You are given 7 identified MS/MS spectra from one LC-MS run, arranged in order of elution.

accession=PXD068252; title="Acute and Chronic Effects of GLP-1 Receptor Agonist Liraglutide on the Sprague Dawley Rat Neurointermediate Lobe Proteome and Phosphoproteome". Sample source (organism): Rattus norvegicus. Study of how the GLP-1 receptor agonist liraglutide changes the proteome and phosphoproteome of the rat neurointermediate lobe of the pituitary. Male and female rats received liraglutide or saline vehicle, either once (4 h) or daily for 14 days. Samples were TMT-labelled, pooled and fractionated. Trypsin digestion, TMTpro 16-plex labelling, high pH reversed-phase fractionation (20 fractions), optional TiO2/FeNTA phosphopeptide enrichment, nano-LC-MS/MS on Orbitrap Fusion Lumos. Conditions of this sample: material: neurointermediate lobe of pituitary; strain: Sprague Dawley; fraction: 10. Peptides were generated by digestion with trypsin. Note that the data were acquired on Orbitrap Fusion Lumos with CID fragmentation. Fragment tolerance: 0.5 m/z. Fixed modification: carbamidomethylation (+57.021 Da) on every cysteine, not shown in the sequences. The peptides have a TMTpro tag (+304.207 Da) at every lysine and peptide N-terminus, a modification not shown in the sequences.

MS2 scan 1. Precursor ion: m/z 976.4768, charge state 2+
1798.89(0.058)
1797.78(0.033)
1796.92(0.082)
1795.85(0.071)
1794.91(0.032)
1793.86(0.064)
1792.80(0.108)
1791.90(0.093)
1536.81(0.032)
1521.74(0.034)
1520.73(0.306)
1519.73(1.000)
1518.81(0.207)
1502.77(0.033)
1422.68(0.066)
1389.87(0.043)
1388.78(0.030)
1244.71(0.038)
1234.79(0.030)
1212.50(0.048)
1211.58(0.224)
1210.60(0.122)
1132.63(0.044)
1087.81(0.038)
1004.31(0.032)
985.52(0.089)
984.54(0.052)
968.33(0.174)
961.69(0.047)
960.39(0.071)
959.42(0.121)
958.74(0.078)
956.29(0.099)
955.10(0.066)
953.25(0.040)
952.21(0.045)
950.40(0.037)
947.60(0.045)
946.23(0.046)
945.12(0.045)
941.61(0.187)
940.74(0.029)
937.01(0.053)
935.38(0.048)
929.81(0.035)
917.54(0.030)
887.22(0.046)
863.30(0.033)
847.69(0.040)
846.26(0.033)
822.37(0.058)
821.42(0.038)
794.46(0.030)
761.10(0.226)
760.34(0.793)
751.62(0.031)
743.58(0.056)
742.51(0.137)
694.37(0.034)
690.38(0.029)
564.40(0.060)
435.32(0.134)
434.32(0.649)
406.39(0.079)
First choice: EPPNPEYQEFQNR - 90%
Modifications: only the fixed ones
Molecular formula: C80[13C]7H127N21[15N]2O28
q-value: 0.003
Annotated peaks:
1798.89(0.058) unknown
1797.78(0.033) unknown
1796.92(0.082) unknown
1795.85(0.071) unknown
1794.91(0.032) unknown
1793.86(0.064) unknown
1792.80(0.108) unknown
1791.90(0.093) unknown
1536.81(0.032) unknown
1521.74(0.034) unknown
1520.73(0.306) unknown
1519.73(1.000) unknown
1518.81(0.207) y12 or b10-NH3
1502.77(0.033) unknown
1422.68(0.066) unknown
1389.87(0.043) unknown
1388.78(0.030) b9
1244.71(0.038) unknown
1234.79(0.030) unknown
1212.50(0.048) unknown
1211.58(0.224) unknown
1210.60(0.122) y9
1132.63(0.044) unknown
1087.81(0.038) unknown
1004.31(0.032) unknown
985.52(0.089) unknown
984.54(0.052) y7
968.33(0.174) precursor-NH3 2+
961.69(0.047) unknown
960.39(0.071) unknown
959.42(0.121) unknown
958.74(0.078) unknown
956.29(0.099) unknown
955.10(0.066) unknown
953.25(0.040) unknown
952.21(0.045) unknown
950.40(0.037) unknown
947.60(0.045) unknown
946.23(0.046) unknown
945.12(0.045) unknown
941.61(0.187) unknown
940.74(0.029) unknown
937.01(0.053) unknown
935.38(0.048) unknown
929.81(0.035) unknown
917.54(0.030) unknown
887.22(0.046) unknown
863.30(0.033) unknown
847.69(0.040) unknown
846.26(0.033) unknown
822.37(0.058) b5-NH3
821.42(0.038) unknown
794.46(0.030) unknown
761.10(0.226) unknown
760.34(0.793) y12 2+
751.62(0.031) unknown
743.58(0.056) b4 M+1
742.51(0.137) b4
694.37(0.034) unknown
690.38(0.029) unknown
564.40(0.060) y4
435.32(0.134) b1 M+1
434.32(0.649) b1
406.39(0.079) a1

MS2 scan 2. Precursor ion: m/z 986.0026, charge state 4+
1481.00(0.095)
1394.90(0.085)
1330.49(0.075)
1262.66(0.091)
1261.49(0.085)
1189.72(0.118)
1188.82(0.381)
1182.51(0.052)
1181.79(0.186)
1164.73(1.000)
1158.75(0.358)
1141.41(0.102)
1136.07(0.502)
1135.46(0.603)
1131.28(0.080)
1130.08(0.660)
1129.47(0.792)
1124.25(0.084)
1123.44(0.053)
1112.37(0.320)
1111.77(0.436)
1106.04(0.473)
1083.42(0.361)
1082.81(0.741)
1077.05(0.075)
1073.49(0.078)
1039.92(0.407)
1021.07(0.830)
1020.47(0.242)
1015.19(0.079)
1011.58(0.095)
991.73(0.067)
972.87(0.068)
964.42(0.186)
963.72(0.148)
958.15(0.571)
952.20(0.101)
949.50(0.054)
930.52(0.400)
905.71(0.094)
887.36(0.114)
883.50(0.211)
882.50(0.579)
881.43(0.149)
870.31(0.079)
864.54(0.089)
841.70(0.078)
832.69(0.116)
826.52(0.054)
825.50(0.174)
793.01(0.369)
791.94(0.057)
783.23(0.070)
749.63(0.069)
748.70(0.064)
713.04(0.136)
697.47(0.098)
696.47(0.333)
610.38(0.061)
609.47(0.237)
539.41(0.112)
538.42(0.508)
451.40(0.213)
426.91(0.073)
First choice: KDEGEGAEASVGAGDHQEPSVETAVGESASK - 99%
Modifications: only the fixed ones
Molecular formula: C146[13C]21H269N39[15N]6O63
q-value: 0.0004
Annotated peaks:
1481.00(0.095) y28 2+ or b24 2+
1394.90(0.085) b22 2+
1330.49(0.075) b21 2+
1262.66(0.091) unknown
1261.49(0.085) unknown
1189.72(0.118) unknown
1188.82(0.381) b18 2+
1182.51(0.052) unknown
1181.79(0.186) unknown
1164.73(1.000) unknown
1158.75(0.358) unknown
1141.41(0.102) unknown
1136.07(0.502) unknown
1135.46(0.603) b29 3+
1131.28(0.080) unknown
1130.08(0.660) unknown
1129.47(0.792) unknown
1124.25(0.084) b17 2+
1123.44(0.053) unknown
1112.37(0.320) unknown
1111.77(0.436) b28 3+
1106.04(0.473) unknown
1083.42(0.361) unknown
1082.81(0.741) b27 3+
1077.05(0.075) unknown
1073.49(0.078) unknown
1039.92(0.407) b26 3+
1021.07(0.830) unknown
1020.47(0.242) unknown
1015.19(0.079) unknown
1011.58(0.095) unknown
991.73(0.067) b15 2+
972.87(0.068) unknown
964.42(0.186) unknown
963.72(0.148) b3-H2O or y7-H2O
958.15(0.571) unknown
952.20(0.101) unknown
949.50(0.054) unknown
930.52(0.400) b22 3+
905.71(0.094) b13 2+
887.36(0.114) b21 3+
883.50(0.211) y6 M+1
882.50(0.579) y6
881.43(0.149) unknown
870.31(0.079) b12 2+
864.54(0.089) y6-H2O
841.70(0.078) b11 2+
832.69(0.116) unknown
826.52(0.054) y5 M+1
825.50(0.174) y5
793.01(0.369) b18 3+
791.94(0.057) b10 2+
783.23(0.070) unknown
749.63(0.069) unknown
748.70(0.064) unknown
713.04(0.136) b8 2+
697.47(0.098) y4 M+1
696.47(0.333) y4
610.38(0.061) y3 M+1
609.47(0.237) y3
539.41(0.112) y2 M+1
538.42(0.508) y2
451.40(0.213) y1
426.91(0.073) b2 2+

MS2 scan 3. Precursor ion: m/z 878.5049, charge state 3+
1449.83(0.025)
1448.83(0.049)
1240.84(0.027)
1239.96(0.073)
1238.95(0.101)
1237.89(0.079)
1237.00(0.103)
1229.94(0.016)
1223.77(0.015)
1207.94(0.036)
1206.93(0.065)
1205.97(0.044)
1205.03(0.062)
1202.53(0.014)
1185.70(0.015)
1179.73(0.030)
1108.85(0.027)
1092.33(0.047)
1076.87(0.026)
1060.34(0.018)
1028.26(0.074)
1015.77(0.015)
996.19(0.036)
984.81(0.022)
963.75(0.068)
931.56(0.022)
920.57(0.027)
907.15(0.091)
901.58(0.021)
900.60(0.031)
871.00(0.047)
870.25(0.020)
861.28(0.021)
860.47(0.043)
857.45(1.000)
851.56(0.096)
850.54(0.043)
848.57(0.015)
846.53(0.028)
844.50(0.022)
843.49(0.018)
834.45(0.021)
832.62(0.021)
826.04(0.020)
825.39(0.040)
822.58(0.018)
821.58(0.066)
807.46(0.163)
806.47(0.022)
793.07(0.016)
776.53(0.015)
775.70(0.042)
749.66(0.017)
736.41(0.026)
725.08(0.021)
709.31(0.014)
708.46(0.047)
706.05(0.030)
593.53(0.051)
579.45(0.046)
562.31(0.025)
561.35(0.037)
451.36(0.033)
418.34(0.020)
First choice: LM[Oxidation]TSKPQSSEVLEQK - 99%
Modifications: oxidation on M2
Molecular formula: C96[13C]21H200N22[15N]6O36S
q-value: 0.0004
Annotated peaks:
1449.83(0.025) y10 M+1
1448.83(0.049) y10
1240.84(0.027) unknown
1239.96(0.073) unknown
1238.95(0.101) unknown
1237.89(0.079) unknown
1237.00(0.103) unknown
1229.94(0.016) unknown
1223.77(0.015) y8
1207.94(0.036) unknown
1206.93(0.065) unknown
1205.97(0.044) unknown
1205.03(0.062) unknown
1202.53(0.014) unknown
1185.70(0.015) unknown
1179.73(0.030) unknown
1108.85(0.027) y14 2+
1092.33(0.047) b14 2+
1076.87(0.026) unknown
1060.34(0.018) unknown
1028.26(0.074) b13 2+
1015.77(0.015) unknown
996.19(0.036) unknown
984.81(0.022) y12 2+
963.75(0.068) b12 2+
931.56(0.022) unknown
920.57(0.027) y5
907.15(0.091) b11 2+
901.58(0.021) unknown
900.60(0.031) unknown
871.00(0.047) unknown
870.25(0.020) unknown
861.28(0.021) unknown
860.47(0.043) unknown
857.45(1.000) b10 2+
851.56(0.096) unknown
850.54(0.043) unknown
848.57(0.015) unknown
846.53(0.028) unknown
844.50(0.022) unknown
843.49(0.018) unknown
834.45(0.021) unknown
832.62(0.021) unknown
826.04(0.020) unknown
825.39(0.040) unknown
822.58(0.018) y4 M+1
821.58(0.066) y4
807.46(0.163) unknown
806.47(0.022) unknown
793.07(0.016) unknown
776.53(0.015) unknown
775.70(0.042) unknown
749.66(0.017) unknown
736.41(0.026) unknown
725.08(0.021) y10 2+
709.31(0.014) y3 M+1
708.46(0.047) y3
706.05(0.030) b7 2+
593.53(0.051) b5 2+
579.45(0.046) y2
562.31(0.025) unknown
561.35(0.037) unknown
451.36(0.033) y1
418.34(0.020) b1

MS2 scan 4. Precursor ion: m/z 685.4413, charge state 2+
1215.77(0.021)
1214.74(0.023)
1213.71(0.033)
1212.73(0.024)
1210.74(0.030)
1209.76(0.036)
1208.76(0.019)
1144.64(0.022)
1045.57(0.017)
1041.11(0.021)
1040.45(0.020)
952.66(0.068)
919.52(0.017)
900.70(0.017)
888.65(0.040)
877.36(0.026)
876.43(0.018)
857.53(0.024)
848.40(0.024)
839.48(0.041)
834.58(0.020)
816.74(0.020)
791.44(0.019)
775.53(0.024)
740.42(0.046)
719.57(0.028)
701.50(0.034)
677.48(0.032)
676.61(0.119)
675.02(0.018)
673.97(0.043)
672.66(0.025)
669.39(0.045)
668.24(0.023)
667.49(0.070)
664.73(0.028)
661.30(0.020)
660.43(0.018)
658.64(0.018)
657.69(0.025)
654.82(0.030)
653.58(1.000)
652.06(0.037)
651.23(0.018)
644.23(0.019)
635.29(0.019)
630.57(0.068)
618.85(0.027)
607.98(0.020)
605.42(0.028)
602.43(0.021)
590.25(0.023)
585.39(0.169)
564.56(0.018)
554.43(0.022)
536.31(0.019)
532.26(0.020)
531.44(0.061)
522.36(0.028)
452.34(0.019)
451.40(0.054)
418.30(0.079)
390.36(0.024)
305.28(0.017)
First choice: IIVAM[Oxidation]AK - 99%
Modifications: oxidation on M5
Molecular formula: C50[13C]14H114N10[15N]4O15S
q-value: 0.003
Annotated peaks:
1215.77(0.021) unknown
1214.74(0.023) unknown
1213.71(0.033) unknown
1212.73(0.024) unknown
1210.74(0.030) unknown
1209.76(0.036) unknown
1208.76(0.019) unknown
1144.64(0.022) unknown
1045.57(0.017) unknown
1041.11(0.021) unknown
1040.45(0.020) unknown
952.66(0.068) y6
919.52(0.017) b6
900.70(0.017) unknown
888.65(0.040) unknown
877.36(0.026) unknown
876.43(0.018) unknown
857.53(0.024) unknown
848.40(0.024) b5
839.48(0.041) y5
834.58(0.020) unknown
816.74(0.020) unknown
791.44(0.019) unknown
775.53(0.024) unknown
740.42(0.046) y4
719.57(0.028) unknown
701.50(0.034) b4
677.48(0.032) unknown
676.61(0.119) precursor-H2O 2+
675.02(0.018) unknown
673.97(0.043) unknown
672.66(0.025) unknown
669.39(0.045) y3
668.24(0.023) unknown
667.49(0.070) unknown
664.73(0.028) unknown
661.30(0.020) unknown
660.43(0.018) unknown
658.64(0.018) unknown
657.69(0.025) unknown
654.82(0.030) unknown
653.58(1.000) unknown
652.06(0.037) unknown
651.23(0.018) unknown
644.23(0.019) unknown
635.29(0.019) unknown
630.57(0.068) b3
618.85(0.027) unknown
607.98(0.020) unknown
605.42(0.028) unknown
602.43(0.021) a3
590.25(0.023) unknown
585.39(0.169) unknown
564.56(0.018) unknown
554.43(0.022) unknown
536.31(0.019) unknown
532.26(0.020) b2 M+1
531.44(0.061) b2
522.36(0.028) y2
452.34(0.019) y1 M+1
451.40(0.054) y1
418.30(0.079) b1
390.36(0.024) a1
305.28(0.017) unknown

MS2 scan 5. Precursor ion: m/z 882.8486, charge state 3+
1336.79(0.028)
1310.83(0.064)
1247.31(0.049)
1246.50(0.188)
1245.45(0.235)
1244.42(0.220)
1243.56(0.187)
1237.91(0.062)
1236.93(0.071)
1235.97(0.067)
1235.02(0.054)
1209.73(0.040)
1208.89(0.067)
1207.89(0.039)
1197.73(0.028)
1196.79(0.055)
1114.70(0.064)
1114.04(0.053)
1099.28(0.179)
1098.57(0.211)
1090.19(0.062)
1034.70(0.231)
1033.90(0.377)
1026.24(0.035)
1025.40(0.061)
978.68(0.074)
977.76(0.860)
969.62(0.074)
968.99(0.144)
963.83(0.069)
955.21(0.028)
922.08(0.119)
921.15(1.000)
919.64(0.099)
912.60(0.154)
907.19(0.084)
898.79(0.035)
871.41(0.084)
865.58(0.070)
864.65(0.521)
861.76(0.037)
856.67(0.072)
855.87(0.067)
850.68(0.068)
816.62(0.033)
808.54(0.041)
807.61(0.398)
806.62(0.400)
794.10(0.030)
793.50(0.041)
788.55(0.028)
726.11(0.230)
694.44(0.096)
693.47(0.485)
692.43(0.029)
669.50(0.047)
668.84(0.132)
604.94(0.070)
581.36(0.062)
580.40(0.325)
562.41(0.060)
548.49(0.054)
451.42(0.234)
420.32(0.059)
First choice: DKENLQNYNLLLEK - 99%
Modifications: only the fixed ones
Molecular formula: C100[13C]21H199N23[15N]6O35
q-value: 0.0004
Annotated peaks:
1336.79(0.028) b6
1310.83(0.064) y8
1247.31(0.049) unknown
1246.50(0.188) unknown
1245.45(0.235) unknown
1244.42(0.220) unknown
1243.56(0.187) unknown
1237.91(0.062) unknown
1236.93(0.071) unknown
1235.97(0.067) unknown
1235.02(0.054) unknown
1209.73(0.040) b5 M+1
1208.89(0.067) b5
1207.89(0.039) unknown
1197.73(0.028) y7 M+1
1196.79(0.055) y7
1114.70(0.064) unknown
1114.04(0.053) unknown
1099.28(0.179) unknown
1098.57(0.211) b13 2+
1090.19(0.062) unknown
1034.70(0.231) unknown
1033.90(0.377) y6 or b12 2+
1026.24(0.035) unknown
1025.40(0.061) unknown
978.68(0.074) unknown
977.76(0.860) b11 2+
969.62(0.074) unknown
968.99(0.144) unknown
963.83(0.069) unknown
955.21(0.028) unknown
922.08(0.119) unknown
921.15(1.000) b10 2+
919.64(0.099) y5
912.60(0.154) unknown
907.19(0.084) unknown
898.79(0.035) unknown
871.41(0.084) unknown
865.58(0.070) unknown
864.65(0.521) b9 2+
861.76(0.037) unknown
856.67(0.072) unknown
855.87(0.067) unknown
850.68(0.068) unknown
816.62(0.033) unknown
808.54(0.041) unknown
807.61(0.398) unknown
806.62(0.400) y4
794.10(0.030) unknown
793.50(0.041) unknown
788.55(0.028) y4-H2O
726.11(0.230) b7 2+
694.44(0.096) y3 M+1
693.47(0.485) y3
692.43(0.029) unknown
669.50(0.047) unknown
668.84(0.132) b6 2+
604.94(0.070) b5 2+
581.36(0.062) y2 M+1
580.40(0.325) y2
562.41(0.060) y2-H2O
548.49(0.054) b4 2+
451.42(0.234) y1
420.32(0.059) b1

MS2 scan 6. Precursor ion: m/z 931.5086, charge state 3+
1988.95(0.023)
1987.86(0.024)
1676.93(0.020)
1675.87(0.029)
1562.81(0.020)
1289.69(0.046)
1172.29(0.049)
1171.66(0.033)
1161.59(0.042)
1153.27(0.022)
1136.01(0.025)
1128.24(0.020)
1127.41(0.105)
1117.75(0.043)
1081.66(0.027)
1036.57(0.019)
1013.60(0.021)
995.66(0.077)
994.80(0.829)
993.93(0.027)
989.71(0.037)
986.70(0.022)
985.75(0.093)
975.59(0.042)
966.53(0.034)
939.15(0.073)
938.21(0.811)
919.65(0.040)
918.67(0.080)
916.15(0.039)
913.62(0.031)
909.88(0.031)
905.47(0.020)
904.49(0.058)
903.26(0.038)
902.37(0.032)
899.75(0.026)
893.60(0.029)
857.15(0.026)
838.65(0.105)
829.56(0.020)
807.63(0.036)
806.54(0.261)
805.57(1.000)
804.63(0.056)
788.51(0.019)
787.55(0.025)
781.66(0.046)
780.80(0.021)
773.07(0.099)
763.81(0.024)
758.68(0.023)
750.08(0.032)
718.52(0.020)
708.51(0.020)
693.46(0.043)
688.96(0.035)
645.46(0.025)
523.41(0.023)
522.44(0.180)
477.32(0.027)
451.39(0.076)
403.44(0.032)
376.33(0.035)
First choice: ATGPSGEAGEQSWIQALPSVAK - 99%
Modifications: only the fixed ones
Molecular formula: C111[13C]14H200N28[15N]4O39
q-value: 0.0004
Annotated peaks:
1988.95(0.023) unknown
1987.86(0.024) unknown
1676.93(0.020) b14 M+1
1675.87(0.029) b14
1562.81(0.020) b13
1289.69(0.046) b11
1172.29(0.049) unknown
1171.66(0.033) b21 2+
1161.59(0.042) b10
1153.27(0.022) unknown
1136.01(0.025) unknown
1128.24(0.020) unknown
1127.41(0.105) b20-H2O 2+
1117.75(0.043) y8
1081.66(0.027) y18 2+
1036.57(0.019) unknown
1013.60(0.021) unknown
995.66(0.077) unknown
994.80(0.829) b17 2+
993.93(0.027) unknown
989.71(0.037) y7
986.70(0.022) unknown
985.75(0.093) b17-H2O 2+
975.59(0.042) b8
966.53(0.034) unknown
939.15(0.073) unknown
938.21(0.811) b16 2+
919.65(0.040) y6 M+1
918.67(0.080) y6
916.15(0.039) unknown
913.62(0.031) unknown
909.88(0.031) unknown
905.47(0.020) b7 M+1
904.49(0.058) b7
903.26(0.038) unknown
902.37(0.032) unknown
899.75(0.026) unknown
893.60(0.029) b15-H2O 2+
857.15(0.026) unknown
838.65(0.105) b14 2+
829.56(0.020) b14-H2O 2+
807.63(0.036) unknown
806.54(0.261) y5 M+1
805.57(1.000) y5
804.63(0.056) unknown
788.51(0.019) unknown
787.55(0.025) y5-H2O
781.66(0.046) unknown
780.80(0.021) unknown
773.07(0.099) b13-H2O 2+
763.81(0.024) unknown
758.68(0.023) unknown
750.08(0.032) unknown
718.52(0.020) b5
708.51(0.020) y4
693.46(0.043) unknown
688.96(0.035) b12 2+
645.46(0.025) b11 2+
523.41(0.023) y2 M+1
522.44(0.180) y2
477.32(0.027) b2
451.39(0.076) y1
403.44(0.032) y5 2+
376.33(0.035) b1

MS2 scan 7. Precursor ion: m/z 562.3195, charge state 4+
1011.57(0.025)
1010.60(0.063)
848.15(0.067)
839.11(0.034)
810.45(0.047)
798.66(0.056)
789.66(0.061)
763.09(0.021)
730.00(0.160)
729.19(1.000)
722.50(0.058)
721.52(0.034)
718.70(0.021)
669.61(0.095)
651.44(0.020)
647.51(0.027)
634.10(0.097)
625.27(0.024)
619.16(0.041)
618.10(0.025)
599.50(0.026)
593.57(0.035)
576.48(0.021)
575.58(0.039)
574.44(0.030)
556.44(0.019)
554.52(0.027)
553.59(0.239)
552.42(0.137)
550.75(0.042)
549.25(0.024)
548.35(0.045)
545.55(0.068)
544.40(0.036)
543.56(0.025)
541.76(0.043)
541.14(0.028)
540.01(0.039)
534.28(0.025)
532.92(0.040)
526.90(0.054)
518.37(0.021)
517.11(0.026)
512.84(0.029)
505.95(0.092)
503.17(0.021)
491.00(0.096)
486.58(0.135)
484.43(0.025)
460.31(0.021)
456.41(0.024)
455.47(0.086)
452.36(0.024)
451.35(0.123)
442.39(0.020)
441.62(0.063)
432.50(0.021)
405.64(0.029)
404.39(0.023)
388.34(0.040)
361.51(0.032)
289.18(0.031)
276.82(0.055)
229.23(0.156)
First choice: NLDYVATSINEAVTK - 99%
Modifications: only the fixed ones
Molecular formula: C87[13C]14H166N20[15N]4O32
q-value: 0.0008
Annotated peaks:
1011.57(0.025) unknown
1010.60(0.063) unknown
848.15(0.067) unknown
839.11(0.034) unknown
810.45(0.047) b4
798.66(0.056) unknown
789.66(0.061) unknown
763.09(0.021) unknown
730.00(0.160) unknown
729.19(1.000) unknown
722.50(0.058) y4
721.52(0.034) unknown
718.70(0.021) unknown
669.61(0.095) y10 2+
651.44(0.020) y3
647.51(0.027) b3
634.10(0.097) y9 2+
625.27(0.024) unknown
619.16(0.041) unknown
618.10(0.025) unknown
599.50(0.026) unknown
593.57(0.035) unknown
576.48(0.021) unknown
575.58(0.039) unknown
574.44(0.030) unknown
556.44(0.019) unknown
554.52(0.027) unknown
553.59(0.239) unknown
552.42(0.137) y2
550.75(0.042) unknown
549.25(0.024) unknown
548.35(0.045) unknown
545.55(0.068) unknown
544.40(0.036) unknown
543.56(0.025) unknown
541.76(0.043) unknown
541.14(0.028) unknown
540.01(0.039) y7 2+
534.28(0.025) unknown
532.92(0.040) unknown
526.90(0.054) unknown
518.37(0.021) unknown
517.11(0.026) unknown
512.84(0.029) unknown
505.95(0.092) unknown
503.17(0.021) unknown
491.00(0.096) b6 2+
486.58(0.135) unknown
484.43(0.025) unknown
460.31(0.021) unknown
456.41(0.024) unknown
455.47(0.086) b5 2+
452.36(0.024) y1 M+1
451.35(0.123) y1
442.39(0.020) unknown
441.62(0.063) unknown
432.50(0.021) unknown
405.64(0.029) unknown
404.39(0.023) unknown
388.34(0.040) unknown
361.51(0.032) unknown
289.18(0.031) unknown
276.82(0.055) unknown
229.23(0.156) unknown